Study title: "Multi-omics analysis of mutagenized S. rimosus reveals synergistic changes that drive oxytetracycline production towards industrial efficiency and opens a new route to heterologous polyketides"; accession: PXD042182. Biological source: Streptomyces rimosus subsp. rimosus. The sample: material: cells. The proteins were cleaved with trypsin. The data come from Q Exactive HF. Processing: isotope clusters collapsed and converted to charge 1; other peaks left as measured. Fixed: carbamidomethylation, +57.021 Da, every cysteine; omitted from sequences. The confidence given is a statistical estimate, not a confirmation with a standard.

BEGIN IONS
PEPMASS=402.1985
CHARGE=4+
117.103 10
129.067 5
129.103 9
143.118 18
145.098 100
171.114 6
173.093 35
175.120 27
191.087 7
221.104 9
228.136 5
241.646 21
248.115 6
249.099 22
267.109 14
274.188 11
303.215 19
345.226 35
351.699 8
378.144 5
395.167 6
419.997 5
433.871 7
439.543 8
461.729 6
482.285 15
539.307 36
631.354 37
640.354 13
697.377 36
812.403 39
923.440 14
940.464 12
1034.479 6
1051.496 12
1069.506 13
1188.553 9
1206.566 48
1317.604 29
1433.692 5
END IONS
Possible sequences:
1. TAVQHEQN[Deamidated]GTGHAVR (99%)
PTMs: deamidation on N8
Calculated mass: 1604.7655 Da
Mass error: -0.4 ppm
Backbone bonds with an ion: 12 of 14
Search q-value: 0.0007
Protein: Bifunctional protein GlmU (glmU, A0ABY3ZA39)
Residues: 76-90
Observed mass: 1604.765 Da
Order taken from the database: T1-A2, V3-Q4
Identified fragments: internal-AV-28 = 143.118; a2 = 145.098; internal-AV = 171.114; b2 = 173.093; y1 = 175.120; internal-VQ = 228.136; y4^2 = 241.646; internal-HE-18 = 249.099; internal-HE = 267.109; y2 = 274.188; y3 = 345.226; internal-QHE = 395.167; y9-18^2 = 461.729; y4 = 482.285; y5 = 539.307; y6 = 640.354; y7 = 697.377; y8 = 812.403; y9-17 = 923.440; y9 = 940.464; y10-18 = 1051.496; y10 = 1069.506; y11-18 = 1188.553; y11 = 1206.566; y12-17 = 1317.604; y13 = 1433.692